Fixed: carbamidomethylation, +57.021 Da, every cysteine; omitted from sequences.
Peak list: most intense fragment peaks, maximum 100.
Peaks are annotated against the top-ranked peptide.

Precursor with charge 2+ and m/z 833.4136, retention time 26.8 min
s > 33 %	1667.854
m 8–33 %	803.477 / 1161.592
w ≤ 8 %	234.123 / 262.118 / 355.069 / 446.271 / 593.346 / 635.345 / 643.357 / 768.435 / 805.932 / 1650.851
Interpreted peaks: y4 446.271; y5 +F 593.346; y7 +PI 803.477; y10 +NED 1161.592; b2 +NF 262.118; a2 234.123
Proposed sequence: NFGSVNEDPIFKGNK
Confidence in the match: high
Molecular formula: C74H112N20O24
Calculated monoisotopic mass: 1664.8158 Da
Explained intensity: 21%
Backbone bonds with an ion: 5 of 14
Protein match: Chlorophyll a-b binding protein, chloroplastic (LhcI-3, Q75VY8)
Protein positions: 142-156
Species: Chlamydomonas reinhardtii

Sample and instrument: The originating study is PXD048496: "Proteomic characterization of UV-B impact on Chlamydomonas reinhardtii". organism=Chlamydomonas reinhardtii. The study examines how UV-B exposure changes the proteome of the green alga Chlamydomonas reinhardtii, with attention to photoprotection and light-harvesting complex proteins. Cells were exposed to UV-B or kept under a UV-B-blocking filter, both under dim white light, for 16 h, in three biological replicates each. Sample conditions: material: cells, membrane-enriched pellet; treatment: control (UV-B blocked); time: 16 h; medium: High Salt Medium. The sample was digested using trypsin. Recorded on Q Exactive HF.